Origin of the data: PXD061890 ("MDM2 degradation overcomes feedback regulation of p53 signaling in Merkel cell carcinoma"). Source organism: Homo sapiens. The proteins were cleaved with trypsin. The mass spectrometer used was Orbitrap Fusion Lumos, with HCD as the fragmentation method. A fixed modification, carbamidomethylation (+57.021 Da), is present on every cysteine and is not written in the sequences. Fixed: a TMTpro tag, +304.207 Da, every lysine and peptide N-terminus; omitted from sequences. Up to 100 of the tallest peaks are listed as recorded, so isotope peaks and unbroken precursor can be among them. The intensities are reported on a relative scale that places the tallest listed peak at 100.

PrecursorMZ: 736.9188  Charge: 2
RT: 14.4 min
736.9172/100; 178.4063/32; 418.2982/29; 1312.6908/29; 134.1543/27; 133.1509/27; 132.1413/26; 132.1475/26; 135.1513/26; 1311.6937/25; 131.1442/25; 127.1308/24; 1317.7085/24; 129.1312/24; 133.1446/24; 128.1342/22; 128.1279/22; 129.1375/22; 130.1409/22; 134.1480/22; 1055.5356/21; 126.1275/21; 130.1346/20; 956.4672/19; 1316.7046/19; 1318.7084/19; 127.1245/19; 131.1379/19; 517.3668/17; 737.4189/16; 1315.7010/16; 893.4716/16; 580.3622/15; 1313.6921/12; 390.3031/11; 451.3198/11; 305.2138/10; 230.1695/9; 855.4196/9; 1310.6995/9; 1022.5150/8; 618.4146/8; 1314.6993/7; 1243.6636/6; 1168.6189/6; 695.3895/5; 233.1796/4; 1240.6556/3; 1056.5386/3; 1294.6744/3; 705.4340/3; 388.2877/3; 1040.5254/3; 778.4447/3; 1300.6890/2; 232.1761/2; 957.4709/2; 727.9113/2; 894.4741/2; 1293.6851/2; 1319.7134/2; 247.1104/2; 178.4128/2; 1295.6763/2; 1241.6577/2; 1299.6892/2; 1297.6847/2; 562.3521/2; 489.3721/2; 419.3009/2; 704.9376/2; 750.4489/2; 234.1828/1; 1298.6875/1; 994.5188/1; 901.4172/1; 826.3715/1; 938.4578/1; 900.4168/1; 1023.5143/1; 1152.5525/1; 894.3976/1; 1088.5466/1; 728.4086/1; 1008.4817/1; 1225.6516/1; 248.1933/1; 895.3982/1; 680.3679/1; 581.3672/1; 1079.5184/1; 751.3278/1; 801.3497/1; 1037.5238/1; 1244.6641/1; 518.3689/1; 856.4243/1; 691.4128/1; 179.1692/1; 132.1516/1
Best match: IVTCDEK (0.99)
Modified residues: only the fixed ones
Formula: C51[13C]14H111N11[15N]4O20S
Error: +2.0 ppm
Intensity explained: 73%
Backbone bonds with an ion: 6 of 6
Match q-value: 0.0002
From protein: Histone-lysine N-methyltransferase SETMAR (SETMAR, Q53H47)
Taxon: Homo sapiens
Order taken from the database: none
Fragment matches:
* 451.3198 = y1
* 580.3622 = y2
* 695.3895 = y3
* 855.4196 = y4
* 956.4672 = y5
* 1055.5356 = y6
* 418.2982 = b1
* 517.3668 = b2
* 618.4146 = b3
* 778.4447 = b4
* 893.4716 = b5
* 1022.5150 = b6
* 562.3521 = y2-H2O
* 938.4578 = y5-H2O
* 1037.5238 = y6-H2O
* 390.3031 = a1
* 489.3721 = a2
* 750.4489 = a4
* 994.5188 = a6
* 727.9113 = parent-H2O^2
* 736.9172 = parent^2
* 305.2138 = intact tag
* 126.1275 = tag reporter
* 127.1245 = tag reporter
* 127.1308 = tag reporter
* 128.1279 = tag reporter
* 128.1342 = tag reporter
* 129.1312 = tag reporter
* 129.1375 = tag reporter
* 130.1346 = tag reporter
* 130.1409 = tag reporter
* 131.1379 = tag reporter
* 131.1442 = tag reporter
* 132.1413 = tag reporter
* 132.1475 = tag reporter
* 132.1516 = tag reporter
* 133.1446 = tag reporter
* 133.1509 = tag reporter
* 134.1480 = tag reporter
* 134.1543 = tag reporter
* 135.1513 = tag reporter
* 419.3009 = b1 13C
* 518.3689 = b2 13C
* 581.3672 = y2 13C
* 728.4086 = parent-H2O^2 13C
* 737.4189 = parent^2 13C
* 856.4243 = y4 13C
* 894.4741 = b5 13C
* 957.4709 = y5 13C
* 1023.5143 = b6 13C
* 1056.5386 = y6 13C